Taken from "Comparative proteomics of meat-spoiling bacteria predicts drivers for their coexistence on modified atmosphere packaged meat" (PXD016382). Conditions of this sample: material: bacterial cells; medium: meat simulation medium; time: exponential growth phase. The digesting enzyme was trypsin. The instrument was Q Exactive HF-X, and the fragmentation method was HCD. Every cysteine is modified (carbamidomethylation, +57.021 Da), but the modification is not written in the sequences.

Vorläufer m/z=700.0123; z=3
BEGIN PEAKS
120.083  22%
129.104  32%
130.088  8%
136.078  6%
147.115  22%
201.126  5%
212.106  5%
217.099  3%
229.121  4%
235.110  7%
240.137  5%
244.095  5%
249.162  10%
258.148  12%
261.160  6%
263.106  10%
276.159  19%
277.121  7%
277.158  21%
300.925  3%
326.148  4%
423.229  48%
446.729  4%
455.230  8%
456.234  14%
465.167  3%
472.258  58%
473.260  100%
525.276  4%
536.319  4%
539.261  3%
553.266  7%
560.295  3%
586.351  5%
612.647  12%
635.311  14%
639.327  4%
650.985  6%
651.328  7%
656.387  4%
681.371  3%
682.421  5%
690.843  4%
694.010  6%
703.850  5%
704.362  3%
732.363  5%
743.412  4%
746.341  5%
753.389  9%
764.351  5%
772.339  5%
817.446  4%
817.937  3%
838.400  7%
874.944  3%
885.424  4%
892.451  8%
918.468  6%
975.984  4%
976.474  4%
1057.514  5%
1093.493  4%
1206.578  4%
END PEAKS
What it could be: {"FDSDKVESAGGIKEPDFEK": 0.99}
Modified residues: none; Precursor error: +11.8 ppm; Matched intensity: 47%; Cleavages seen: 15 of 18; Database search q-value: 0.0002; Protein: Siderophore ABC transporter substrate-binding protein (RAK27_16225, A0AAW9K2Z2); Protein positions: 96-114; Species: Carnobacterium maltaromaticum; Measured neutral mass: 2097.015 Da
Interpreted peaks: 147.12 y1 | 276.16 y2 | 423.23 y3 | 635.31 y5 | 764.35 y6 | 892.45 y7 | 446.73 y7²⁺ | 560.30 y10²⁺ | 639.33 y12²⁺ | 703.85 y13²⁺ | 753.39 y14²⁺ | 874.94 y16²⁺ | 918.47 y17²⁺ | 612.65 y17³⁺ | 975.98 y18²⁺ | 650.99 y18³⁺ | 263.11 b2 | 465.17 b4 | 1093.49 b11 | 1206.58 b12 | 732.36 b14²⁺ | 838.40 b16²⁺ | 976.47 b18²⁺ | 129.10 y1-H2O | 130.09 y1-NH3 | 258.15 y2-H2O | 746.34 y6-H2O | 235.11 a2 | 694.01 prec-H2O³⁺ | 120.08 immonium F
Likely co-fragmented peptide: DAGVTAIGYETM(+15.99)R [z=2] - 244.10 b3 | 772.34 y6 | 885.42 y7 | 1057.51 y9